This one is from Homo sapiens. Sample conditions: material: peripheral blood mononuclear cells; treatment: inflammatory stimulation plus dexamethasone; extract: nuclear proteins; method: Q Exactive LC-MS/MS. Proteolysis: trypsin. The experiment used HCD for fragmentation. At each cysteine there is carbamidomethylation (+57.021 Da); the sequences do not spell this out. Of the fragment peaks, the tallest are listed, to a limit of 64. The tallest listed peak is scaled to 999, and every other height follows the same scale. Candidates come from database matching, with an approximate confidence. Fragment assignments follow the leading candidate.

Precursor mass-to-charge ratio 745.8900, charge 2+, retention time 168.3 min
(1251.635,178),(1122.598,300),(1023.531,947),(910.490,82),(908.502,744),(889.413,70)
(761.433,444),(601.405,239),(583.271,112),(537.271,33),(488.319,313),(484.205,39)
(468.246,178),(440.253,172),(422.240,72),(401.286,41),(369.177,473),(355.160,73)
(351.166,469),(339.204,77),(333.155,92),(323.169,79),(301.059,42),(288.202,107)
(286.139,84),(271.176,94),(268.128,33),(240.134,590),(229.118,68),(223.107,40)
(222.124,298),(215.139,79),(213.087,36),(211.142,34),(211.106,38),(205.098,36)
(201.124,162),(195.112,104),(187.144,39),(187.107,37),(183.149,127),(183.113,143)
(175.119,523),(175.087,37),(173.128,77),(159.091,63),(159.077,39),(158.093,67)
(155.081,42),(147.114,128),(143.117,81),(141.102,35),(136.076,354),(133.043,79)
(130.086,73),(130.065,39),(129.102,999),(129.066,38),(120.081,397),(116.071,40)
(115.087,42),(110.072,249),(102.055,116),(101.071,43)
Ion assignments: 175.119 (y1), 288.202 (y2), 401.286 (y3), 488.319 (y4), 601.405 (y5), 761.433 (y6), 908.502 (y7), 1023.531 (y8), 1122.598 (y9), 1251.635 (y10), 240.134 (b2), 369.177 (b3), 468.246 (b4), 583.271 (b5), 158.093 (y1-NH3), 271.176 (y2-NH3), 222.124 (b2-H2O), 223.107 (b2-NH3), 351.166 (b3-H2O), 440.253 (a4), 173.128 (IS-CO internal), 183.113 (IS-H2O internal), 201.124 (IS internal), 211.106 (EV-H2O internal), 229.118 (EV internal), 101.071 (imm Q), 102.055 (imm E), 120.081 (imm F), 133.043 (imm C(cam))
Best match: (-17.03)-QKEVDFCISLLR - very strong, 99%
Chemical formula: C66H107N17O20S
Precursor error: +3.7 ppm
Matched intensity: 68%
Bond coverage: 10 of 11
Source protein: Integrator complex subunit 3 (INTS3, Q68E01)
Location: 231-242